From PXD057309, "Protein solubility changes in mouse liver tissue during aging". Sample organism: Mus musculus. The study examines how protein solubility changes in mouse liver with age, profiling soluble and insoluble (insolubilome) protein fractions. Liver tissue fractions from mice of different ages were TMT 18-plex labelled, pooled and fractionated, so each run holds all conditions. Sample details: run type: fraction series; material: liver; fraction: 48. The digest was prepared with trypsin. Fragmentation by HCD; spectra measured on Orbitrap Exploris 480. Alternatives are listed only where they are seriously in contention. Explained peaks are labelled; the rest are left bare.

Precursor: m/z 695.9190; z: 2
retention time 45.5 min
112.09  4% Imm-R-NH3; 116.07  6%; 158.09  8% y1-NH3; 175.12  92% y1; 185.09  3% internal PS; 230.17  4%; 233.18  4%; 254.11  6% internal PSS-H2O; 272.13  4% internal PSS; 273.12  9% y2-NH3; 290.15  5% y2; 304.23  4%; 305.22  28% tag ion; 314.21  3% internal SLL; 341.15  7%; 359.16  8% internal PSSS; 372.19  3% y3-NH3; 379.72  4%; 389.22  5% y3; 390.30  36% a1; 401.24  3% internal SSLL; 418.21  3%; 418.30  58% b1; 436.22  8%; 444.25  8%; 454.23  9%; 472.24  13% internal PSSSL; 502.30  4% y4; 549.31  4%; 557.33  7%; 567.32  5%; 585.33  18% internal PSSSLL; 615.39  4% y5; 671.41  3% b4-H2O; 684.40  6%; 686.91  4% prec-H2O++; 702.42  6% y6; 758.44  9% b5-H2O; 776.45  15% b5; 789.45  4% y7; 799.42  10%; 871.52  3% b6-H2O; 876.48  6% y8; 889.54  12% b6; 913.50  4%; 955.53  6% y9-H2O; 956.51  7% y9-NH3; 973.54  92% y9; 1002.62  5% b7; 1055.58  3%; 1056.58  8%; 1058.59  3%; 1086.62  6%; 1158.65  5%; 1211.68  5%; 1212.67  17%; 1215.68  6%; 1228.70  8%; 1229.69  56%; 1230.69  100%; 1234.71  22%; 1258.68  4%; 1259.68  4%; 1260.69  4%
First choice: [+304.2071]-LPSSSLLVDR
Probability correct: 0.99
Modifications: a TMTpro tag on the N-terminus
Molecular formula: C55[13C]7H108N14[15N]2O19
Matched intensity: 59%
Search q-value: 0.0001
Species: Mus musculus
Measured neutral mass: 1389.823 Da